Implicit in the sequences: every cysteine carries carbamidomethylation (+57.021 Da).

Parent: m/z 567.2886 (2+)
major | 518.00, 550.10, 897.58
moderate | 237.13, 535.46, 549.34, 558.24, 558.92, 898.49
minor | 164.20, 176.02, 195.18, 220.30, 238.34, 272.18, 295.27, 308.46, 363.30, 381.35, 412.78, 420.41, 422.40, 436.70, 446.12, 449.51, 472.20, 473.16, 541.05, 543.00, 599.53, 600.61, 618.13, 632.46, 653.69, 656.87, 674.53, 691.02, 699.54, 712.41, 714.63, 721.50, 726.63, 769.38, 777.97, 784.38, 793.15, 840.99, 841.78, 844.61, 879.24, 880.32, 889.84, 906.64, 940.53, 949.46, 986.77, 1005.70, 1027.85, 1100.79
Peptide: unassigned
Precursor neutral mass: 1132.563 Da

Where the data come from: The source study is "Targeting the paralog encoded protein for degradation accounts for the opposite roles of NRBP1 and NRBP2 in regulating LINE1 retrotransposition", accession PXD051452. Sample species: Homo sapiens. Experimental condition: strain: MCF-7; material: cells; extract: immunoprecipitate, in-gel trypsin digest. The protein sample was treated with trypsin for digestion. Fragment tolerance: 0.5 m/z.